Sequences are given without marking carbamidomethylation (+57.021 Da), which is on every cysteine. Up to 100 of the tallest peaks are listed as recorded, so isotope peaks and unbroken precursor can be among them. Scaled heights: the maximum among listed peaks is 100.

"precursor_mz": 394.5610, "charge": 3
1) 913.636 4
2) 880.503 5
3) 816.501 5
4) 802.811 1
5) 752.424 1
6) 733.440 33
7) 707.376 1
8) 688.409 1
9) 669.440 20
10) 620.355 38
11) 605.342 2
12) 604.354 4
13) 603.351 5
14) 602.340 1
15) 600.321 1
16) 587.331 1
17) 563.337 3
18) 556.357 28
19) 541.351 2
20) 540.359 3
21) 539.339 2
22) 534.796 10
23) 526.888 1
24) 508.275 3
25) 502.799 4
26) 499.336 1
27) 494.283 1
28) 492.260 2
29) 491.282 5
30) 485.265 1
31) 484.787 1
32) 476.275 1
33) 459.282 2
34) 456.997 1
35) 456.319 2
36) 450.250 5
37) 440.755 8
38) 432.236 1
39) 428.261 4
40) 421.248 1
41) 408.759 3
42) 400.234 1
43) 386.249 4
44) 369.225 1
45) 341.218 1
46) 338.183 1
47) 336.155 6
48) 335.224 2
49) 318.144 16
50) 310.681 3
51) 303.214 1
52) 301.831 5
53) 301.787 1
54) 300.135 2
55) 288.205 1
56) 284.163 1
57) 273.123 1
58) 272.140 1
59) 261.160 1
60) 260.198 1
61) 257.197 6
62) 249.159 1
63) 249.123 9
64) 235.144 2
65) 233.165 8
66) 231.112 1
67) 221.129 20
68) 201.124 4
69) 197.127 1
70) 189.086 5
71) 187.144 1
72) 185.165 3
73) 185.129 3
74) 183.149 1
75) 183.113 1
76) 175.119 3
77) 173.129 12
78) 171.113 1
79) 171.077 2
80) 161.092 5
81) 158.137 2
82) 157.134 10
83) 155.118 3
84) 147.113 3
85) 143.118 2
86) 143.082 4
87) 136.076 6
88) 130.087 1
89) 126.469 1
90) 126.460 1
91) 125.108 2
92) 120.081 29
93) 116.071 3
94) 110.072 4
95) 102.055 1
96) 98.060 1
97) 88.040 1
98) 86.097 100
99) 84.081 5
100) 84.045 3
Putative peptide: LSTFLGIM(ox)RK
Reliability: confident, 99%
Modifications: oxidation on M8; Elemental formula: C53H92N14O14S; Monoisotopic mass: 1180.6638 Da; Precursor mass error: -2.2 ppm; Share of listed intensity explained: 76%; Bond coverage: 9 of 9; Protein: Oxysterol-binding protein (SMACR_06422, A0A8S8ZH84); Position in protein: 34-43; Residues the ladder does not order: none
Explained peaks: immonium K-NH3 at 84.081; immonium L/I at 86.097; immonium F at 120.081; y1-NH3+ at 130.087; int. LG-CO at 143.118; y1+ at 147.113; int. ST-CO at 161.092; int. ST-H2O at 171.077; int. LG at 171.113; a2+ at 173.129; b2-H2O+ at 183.113; int. ST at 189.086; b2+ at 201.124; int. TF-CO at 221.129; int. TF-H2O at 231.112; int. FL-CO at 233.165; int. TF at 249.123; int. FL at 261.160; b3-H2O+ at 284.163; y2+ at 303.214; y5++ at 310.681; int. STF-H2O at 318.144; int. STF at 336.155; y3-CH4SO+ at 386.249; y7-CH4SO++ at 408.759; y3-H2O+ at 432.236; y7++ at 440.755; y3+ at 450.250; y8-CH4SO++ at 459.282; y8++ at 491.282; y4-CH4SO+ at 499.336; y9-CH4SO++ at 502.799; y9++ at 534.796; y5-CH4SO+ at 556.357; y4+ at 563.337; y5+ at 620.355; y6-CH4SO+ at 669.440; y6+ at 733.440; y7+ at 880.503

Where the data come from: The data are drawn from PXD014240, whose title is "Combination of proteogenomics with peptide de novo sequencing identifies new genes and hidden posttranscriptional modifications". The material is from Sordaria macrospora. Sample conditions: strain: R19027 (wild type); genotype: wild type; genome: PRJNA391581; material: mycelium; time: 7 days; medium: BMM liquid medium; method: trypsin digestion, pH 8. Protease: trypsin.